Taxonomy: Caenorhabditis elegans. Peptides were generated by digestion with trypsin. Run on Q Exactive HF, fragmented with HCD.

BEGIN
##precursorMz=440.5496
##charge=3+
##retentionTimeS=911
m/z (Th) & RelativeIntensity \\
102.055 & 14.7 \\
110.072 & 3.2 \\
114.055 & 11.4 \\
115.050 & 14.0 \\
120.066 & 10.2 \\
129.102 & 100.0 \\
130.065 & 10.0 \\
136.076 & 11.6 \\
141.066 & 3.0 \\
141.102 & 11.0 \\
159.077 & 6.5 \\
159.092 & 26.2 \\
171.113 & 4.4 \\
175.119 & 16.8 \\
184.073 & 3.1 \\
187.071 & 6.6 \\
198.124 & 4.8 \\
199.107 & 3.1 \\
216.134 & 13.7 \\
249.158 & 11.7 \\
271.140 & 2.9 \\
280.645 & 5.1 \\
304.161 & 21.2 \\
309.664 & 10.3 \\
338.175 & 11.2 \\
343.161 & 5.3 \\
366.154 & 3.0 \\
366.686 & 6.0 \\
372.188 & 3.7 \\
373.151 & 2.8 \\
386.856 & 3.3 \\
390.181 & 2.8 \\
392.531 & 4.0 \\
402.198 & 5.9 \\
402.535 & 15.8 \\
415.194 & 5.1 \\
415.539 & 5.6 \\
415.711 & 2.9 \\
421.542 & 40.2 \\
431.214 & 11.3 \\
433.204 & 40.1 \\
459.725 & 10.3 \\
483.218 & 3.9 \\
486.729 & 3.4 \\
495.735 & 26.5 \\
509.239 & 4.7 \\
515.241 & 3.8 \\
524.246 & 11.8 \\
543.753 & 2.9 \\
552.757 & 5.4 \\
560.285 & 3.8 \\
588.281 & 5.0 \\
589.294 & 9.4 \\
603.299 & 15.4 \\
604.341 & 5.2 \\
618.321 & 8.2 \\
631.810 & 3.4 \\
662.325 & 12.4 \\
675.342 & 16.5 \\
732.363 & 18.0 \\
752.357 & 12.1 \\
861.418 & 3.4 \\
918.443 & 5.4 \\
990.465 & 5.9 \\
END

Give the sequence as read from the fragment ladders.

The precursor ion at m/z 440.5496 carries charge 3+, so its neutral mass is 1318.627 Da.

With water plus a proton (19.018) as the starting point, the y ladder from the C-terminus reads:
y1 175.119: +156.101 = R
y2 304.161: +129.042 = E
y3 433.204: +129.043 = E
y? 675.342: +242.138 = perhaps E + L/I, or K + N (order unknown)
y? 732.363: +57.021 = G
y? 918.443: +186.080 = W
Step from the last y ion to MH+: 401.19 = an open gap

b series read N-terminus first; origin at a proton (1.007):
b? 402.198: +401.191 = an open gap
b? 588.281: +186.083 = W

So far the sequence reads [401.191]WG[242.138]EER, with masses in place of the unread parts.

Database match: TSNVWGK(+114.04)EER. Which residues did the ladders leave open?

401.191 = TSNV (calculated 401.191)
242.138 = K(+114.04) (calculated 242.138)
Its calculated mass is 1318.627 Da, and the precursor gives 1318.627.

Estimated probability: 99%
Assigned peaks:
ion	m/z
Imm-E	102.055
Imm-W	159.092
y1	175.119
y2	304.161
y4++	338.175
y5++	366.686
b4	402.198
y3-H2O	415.194
y3	433.204
y6++	459.725
a5	560.285
b5	588.281
y4	675.342
y5	732.363
y6	918.443